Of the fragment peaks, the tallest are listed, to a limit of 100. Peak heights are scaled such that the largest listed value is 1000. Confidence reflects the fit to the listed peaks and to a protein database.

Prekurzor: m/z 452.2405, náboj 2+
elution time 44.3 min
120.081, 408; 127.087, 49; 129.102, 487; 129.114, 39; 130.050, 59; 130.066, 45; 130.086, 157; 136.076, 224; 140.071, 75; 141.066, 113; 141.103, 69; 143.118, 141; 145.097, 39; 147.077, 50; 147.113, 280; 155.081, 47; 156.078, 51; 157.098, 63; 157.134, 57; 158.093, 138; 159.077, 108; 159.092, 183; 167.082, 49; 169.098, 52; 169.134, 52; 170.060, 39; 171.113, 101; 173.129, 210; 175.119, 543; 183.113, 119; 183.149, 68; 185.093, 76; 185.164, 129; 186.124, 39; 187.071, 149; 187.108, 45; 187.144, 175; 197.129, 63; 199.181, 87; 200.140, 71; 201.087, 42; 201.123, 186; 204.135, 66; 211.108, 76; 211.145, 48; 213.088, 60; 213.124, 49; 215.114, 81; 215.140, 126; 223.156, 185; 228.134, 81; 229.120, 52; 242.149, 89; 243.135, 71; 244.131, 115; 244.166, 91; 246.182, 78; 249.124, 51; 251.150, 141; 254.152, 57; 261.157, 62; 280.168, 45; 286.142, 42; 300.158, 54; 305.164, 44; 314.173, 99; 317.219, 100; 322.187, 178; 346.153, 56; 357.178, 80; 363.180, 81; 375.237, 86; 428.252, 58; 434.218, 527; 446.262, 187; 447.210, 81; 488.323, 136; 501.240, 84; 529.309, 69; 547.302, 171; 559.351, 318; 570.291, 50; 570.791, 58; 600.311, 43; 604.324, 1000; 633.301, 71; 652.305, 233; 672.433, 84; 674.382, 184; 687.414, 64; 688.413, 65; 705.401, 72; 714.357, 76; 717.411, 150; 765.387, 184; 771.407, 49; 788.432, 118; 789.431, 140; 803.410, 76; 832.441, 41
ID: ADIGIAMGR - 0.99
Error: +2.3 ppm; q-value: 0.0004
Peak identities:
129.114 immonium R
158.093 y1-17
159.077 a2
175.119 y1
187.071 b2
215.114 y2-17
242.149 internal GIA
286.142 internal DIG
300.158 b3
346.153 y3-17
357.178 b4
363.180 y3
434.218 y4
547.302 y5
604.324 y6
717.411 y7
832.441 y8

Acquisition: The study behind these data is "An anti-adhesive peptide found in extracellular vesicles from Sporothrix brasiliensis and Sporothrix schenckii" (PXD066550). Derived from Sporothrix sp. Peptides were produced with trypsin as the protease. MS2 spectra: HCD, acquired on Orbitrap Exploris 480.